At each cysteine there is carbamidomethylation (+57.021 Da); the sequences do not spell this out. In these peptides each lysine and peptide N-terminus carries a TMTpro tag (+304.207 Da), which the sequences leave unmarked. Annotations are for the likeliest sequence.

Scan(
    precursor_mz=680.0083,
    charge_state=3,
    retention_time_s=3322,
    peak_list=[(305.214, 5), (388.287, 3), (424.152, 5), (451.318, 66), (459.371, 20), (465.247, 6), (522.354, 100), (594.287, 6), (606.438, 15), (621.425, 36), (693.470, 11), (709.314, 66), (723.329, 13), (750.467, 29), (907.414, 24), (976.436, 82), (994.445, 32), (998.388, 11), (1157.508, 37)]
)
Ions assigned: y1 = 451.318; y2 = 522.354; y3 = 621.425; y4 = 750.467; b1 = 465.247; b2 = 594.287; b3 = 709.314; b5 = 907.414; b6 = 994.445; b7 = 1157.508; b6-H2O = 976.436; int. YME = 424.152; tag ion = 305.214
What it could be:
* CEDPTSYMEVAK [0.99]
Mods: only the fixed ones
Calculated monoisotopic mass: 2037.0044 Da
Error: -0.7 ppm
Explained intensity: 87%
Cleavages seen: 10 of 11
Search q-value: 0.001
Protein: Proton-coupled zinc antiporter SLC30A1 (SLC30A1, Q9Y6M5)
Position in protein: 390-401
Residues the ladder does not order: P4-T5

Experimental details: Organism(s): Homo sapiens. Digestion: trypsin. Instrument for these spectra: Q Exactive.